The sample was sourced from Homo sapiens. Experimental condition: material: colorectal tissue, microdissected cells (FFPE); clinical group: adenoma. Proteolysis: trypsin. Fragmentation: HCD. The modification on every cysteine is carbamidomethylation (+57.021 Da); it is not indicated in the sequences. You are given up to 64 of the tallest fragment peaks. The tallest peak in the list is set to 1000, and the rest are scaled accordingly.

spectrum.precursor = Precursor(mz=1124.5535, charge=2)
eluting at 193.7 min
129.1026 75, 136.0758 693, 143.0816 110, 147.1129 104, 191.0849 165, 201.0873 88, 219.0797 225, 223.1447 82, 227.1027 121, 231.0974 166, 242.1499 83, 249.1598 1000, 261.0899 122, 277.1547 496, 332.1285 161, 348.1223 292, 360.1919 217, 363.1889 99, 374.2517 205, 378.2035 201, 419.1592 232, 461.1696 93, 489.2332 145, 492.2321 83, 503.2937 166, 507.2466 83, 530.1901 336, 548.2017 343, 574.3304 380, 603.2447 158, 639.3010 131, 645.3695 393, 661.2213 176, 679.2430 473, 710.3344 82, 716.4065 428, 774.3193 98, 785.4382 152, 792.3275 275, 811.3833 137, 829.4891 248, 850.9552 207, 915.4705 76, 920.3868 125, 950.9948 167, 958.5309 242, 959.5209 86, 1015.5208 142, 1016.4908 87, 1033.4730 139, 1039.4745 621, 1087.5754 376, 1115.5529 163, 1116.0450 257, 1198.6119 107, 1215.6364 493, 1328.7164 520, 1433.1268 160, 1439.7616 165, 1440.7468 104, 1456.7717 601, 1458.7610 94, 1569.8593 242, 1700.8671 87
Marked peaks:
| m/z | ion |
|---|---|
| 147.1129 | y1 +K |
| 374.2517 | y3 +RA |
| 503.2937 | y4 +E |
| 574.3304 | y5 +A |
| 645.3695 | y6 +A |
| 716.4065 | y7 +A |
| 829.4891 | y8 +L |
| 958.5309 | y9 +E |
| 1087.5754 | y10 +E |
| 1215.6364 | y11 +Q |
| 1328.7164 | y12 +L |
| 1456.7717 | y13 +Q |
| 1569.8593 | y14 +I |
| 785.4382 | y14++ |
| 850.9552 | y15++ +M |
| 915.4705 | y16++ +E |
| 950.9948 | y17++ +A |
| 1015.5208 | y18++ +E |
| 219.0797 | b2 +SM |
| 348.1223 | b3 +E |
| 419.1592 | b4 +A |
| 548.2017 | b5 +E |
| 679.2430 | b6 +M |
| 792.3275 | b7 +I |
| 920.3868 | b8 +Q |
| 1033.4730 | b9 +L |
| 129.1026 | y1-H2O |
| 1198.6119 | y11-NH3 |
| 1439.7616 | y13-NH3 |
| 530.1901 | b5-H2O |
| 774.3193 | b7-H2O |
| 191.0849 | a2 |
| 1115.5529 | parent-H2O++ |
| 1116.0450 | parent-NH3++ |
| 143.0816 | internal AA |
| 201.0873 | internal EA |
| 242.1499 | internal IQ |
| 261.0899 | internal ME |
| 332.1285 | internal MEA |
| 461.1696 | internal MEAE |
Best hit: SMEAEMIQLQEELAAAERAK, high
Elemental formula: C93H158N26O34S2
Calculated mass: 2247.0875 Da
Precursor mass error: +2.2 ppm
Cleavages seen: 17 of 19
Protein match: Myosin-9 (MYH9, P35579)
Position in protein: 1677-1696
Species: Homo sapiens
Observed mass: 2247.092 Da
Stretches of unproven order: S1-M2, R18-A19